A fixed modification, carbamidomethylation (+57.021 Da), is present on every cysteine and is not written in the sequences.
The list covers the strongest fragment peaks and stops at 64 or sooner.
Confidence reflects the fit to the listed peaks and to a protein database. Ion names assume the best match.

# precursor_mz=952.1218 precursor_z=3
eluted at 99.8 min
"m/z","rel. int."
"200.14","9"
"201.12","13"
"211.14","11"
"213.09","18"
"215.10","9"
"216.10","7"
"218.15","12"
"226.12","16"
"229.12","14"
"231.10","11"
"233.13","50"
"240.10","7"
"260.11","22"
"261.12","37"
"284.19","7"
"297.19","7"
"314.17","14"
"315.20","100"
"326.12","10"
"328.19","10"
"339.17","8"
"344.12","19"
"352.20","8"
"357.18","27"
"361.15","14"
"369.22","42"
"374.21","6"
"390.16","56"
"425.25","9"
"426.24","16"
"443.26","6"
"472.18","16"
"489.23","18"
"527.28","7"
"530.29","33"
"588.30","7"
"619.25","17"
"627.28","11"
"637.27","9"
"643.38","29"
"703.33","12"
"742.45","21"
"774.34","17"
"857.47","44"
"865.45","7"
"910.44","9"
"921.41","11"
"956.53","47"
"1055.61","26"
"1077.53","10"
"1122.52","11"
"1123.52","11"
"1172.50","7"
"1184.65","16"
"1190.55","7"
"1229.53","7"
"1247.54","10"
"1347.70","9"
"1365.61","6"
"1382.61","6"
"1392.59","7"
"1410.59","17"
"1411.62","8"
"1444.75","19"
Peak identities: y2 +AK = 218.15 | y3 +P = 315.20 | y4 +Q = 443.26 | y5 +S = 530.29 | y6 +L = 643.38 | y7 +V = 742.45 | y8 +D = 857.47 | y9 +V = 956.53 | y10 +V = 1055.61 | y11 +E = 1184.65 | y12 +Y = 1347.70 | y13 +P = 1444.75 | b2 +ET = 231.10 | b5 +MQF = 637.27 | b10 = 1247.54 | b11 +Y = 1410.59 | y2-18 = 200.14 | y2-17 = 201.12 | y3-18 = 297.19 | y4-18 = 425.25 | y4-17 = 426.24 | b2-18 = 213.09 | b3-18 = 344.12 | b4-18 = 472.18 | b5-18 = 619.25 | b9-18 = 1172.50 | b10-18 = 1229.53 | b11-18 = 1392.59 | a11 = 1382.61 | internal VD = 215.10 | internal SQ = 216.10 | internal QP = 226.12 | internal EV = 229.12 | internal YP-28 = 233.13 | internal MQ = 260.11 | internal YP = 261.12 | internal VVD = 314.17 | internal EVV = 328.19 | internal TMQ = 361.15 | internal PYE = 390.16 | internal PYEV = 489.23 | internal PYEVV = 588.30 | internal PYEVVD = 703.33
Peptide candidates:
1) ETMQFFDKYGYPYEVVDVLSQPAK	confident, 99%
Modifications: none
Elemental formula: C133H192N28O40S
Share of listed intensity explained: 78%
Organism: Nitrospira moscoviensis
Precursor neutral mass: 2853.344 Da
Order not shown by the fragments: E1-T2, M3-F5, F6-G10, A23-K24

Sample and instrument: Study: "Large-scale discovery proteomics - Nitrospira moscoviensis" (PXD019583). Sample species: Nitrospira moscoviensis. Experimental condition: run type: fraction series; strain: M-1; genome: NZ_CP011801.1; material: cells; medium: NOB mineral salts medium with nitrite; setting: membrane bioreactor, steady state; extract: soluble protein fraction, high pH reversed-phase fractionated; fraction: high pH fraction 6. The protease here was trypsin. Instrument of acquisition: Q Exactive.